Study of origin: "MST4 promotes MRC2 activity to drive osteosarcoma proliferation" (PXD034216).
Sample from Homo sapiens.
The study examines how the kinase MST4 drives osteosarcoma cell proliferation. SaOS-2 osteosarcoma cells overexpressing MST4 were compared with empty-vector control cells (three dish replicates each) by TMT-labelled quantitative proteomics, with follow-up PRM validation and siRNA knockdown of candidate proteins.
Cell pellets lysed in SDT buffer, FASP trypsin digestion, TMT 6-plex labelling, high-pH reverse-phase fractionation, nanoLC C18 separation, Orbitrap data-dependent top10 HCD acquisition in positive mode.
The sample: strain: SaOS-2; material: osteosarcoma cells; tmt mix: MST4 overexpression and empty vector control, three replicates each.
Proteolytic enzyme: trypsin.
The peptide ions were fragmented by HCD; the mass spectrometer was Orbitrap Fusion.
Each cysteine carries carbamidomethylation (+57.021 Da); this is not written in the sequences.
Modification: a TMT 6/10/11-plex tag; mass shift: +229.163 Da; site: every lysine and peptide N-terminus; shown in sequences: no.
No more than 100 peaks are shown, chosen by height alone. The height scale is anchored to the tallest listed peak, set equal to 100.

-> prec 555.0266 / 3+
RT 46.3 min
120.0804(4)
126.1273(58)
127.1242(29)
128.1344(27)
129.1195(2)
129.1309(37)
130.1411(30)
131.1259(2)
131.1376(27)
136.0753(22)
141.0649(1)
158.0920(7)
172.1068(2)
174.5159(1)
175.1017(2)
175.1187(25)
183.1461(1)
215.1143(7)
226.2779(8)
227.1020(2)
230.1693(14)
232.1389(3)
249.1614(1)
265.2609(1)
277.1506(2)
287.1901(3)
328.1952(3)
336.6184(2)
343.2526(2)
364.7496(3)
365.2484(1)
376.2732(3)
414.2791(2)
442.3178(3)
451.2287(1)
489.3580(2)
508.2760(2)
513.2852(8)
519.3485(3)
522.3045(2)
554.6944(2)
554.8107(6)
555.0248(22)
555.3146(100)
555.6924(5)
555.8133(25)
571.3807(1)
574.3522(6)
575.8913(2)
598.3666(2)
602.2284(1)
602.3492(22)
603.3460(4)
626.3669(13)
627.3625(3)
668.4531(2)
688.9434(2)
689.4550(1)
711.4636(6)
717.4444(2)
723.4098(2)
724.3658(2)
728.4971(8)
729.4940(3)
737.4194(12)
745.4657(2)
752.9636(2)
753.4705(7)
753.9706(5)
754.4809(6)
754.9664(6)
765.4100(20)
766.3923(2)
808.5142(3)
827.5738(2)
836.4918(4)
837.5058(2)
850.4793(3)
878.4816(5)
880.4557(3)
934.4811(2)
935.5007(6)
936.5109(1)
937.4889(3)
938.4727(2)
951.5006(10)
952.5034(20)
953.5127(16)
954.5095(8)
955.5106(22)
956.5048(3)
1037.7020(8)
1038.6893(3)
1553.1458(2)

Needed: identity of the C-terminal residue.
The residue is arginine (R).

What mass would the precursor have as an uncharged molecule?
1662.058 Da, obtained as 3 × (m/z − 1.00728).

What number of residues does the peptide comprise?
The peptide has 11 residues.

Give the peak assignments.
126.13	reporter
127.12	reporter
128.13	reporter
129.13	reporter
130.14	reporter
131.14	reporter
158.09	y1-NH3
175.12	y1
230.17	cleaved tag
287.19	b1
364.75	y4++
365.25	y4++ isotope
414.28	y5++
513.29	b3
519.35	y7++
555.02	parent+++
575.89	y8++
626.37	b4
688.94	y10++
711.46	y4-NH3
723.41	b5
728.50	y4
729.49	y4 isotope
827.57	y5
836.49	b6
1037.70	y7

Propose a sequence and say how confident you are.
GPELPLVPVKR
Confidence: secure, 99%